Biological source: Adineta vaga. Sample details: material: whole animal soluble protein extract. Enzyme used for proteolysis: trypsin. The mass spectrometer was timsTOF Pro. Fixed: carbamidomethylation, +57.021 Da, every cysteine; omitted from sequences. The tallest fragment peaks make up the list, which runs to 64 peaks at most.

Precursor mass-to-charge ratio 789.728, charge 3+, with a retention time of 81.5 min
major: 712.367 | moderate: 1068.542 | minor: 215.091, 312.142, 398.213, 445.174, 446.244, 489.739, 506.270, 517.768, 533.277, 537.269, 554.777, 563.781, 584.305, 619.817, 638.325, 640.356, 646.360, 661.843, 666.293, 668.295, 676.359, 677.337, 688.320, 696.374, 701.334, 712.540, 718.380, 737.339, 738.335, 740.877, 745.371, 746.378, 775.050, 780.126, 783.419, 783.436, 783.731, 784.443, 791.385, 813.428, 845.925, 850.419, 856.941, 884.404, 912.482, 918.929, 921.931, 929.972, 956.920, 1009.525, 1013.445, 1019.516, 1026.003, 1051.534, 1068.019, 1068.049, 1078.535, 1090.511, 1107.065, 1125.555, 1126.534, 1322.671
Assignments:
mz,ion
446.244,y4
533.277,y5 +S
646.360,y6 +L
783.419,y7 +H
506.270,y9(2+) +VE
563.781,y10(2+) +D
1322.671,y12 +PV
661.843,y12(2+)
718.380,y13(2+) +L
856.941,y15(2+) +NY
1019.516,y18(2+) +PDL
1068.049,y19(2+) +P
712.367,y19(3+)
554.777,y10-H2O(2+)
312.142,b3-H2O
783.731,p-H2O(3+)
1068.542,y19(2+)+i
Candidates:
1. MTPPDLNYLPVDVEHLSPAMK | 99%
Calculated monoisotopic mass: 2366.1650 Da
Bond coverage: 11 of 20
Residues whose order the peaks leave open: M1-T2, P4-L6, N7-Y8, P10-V11, V13-E14, P18-K21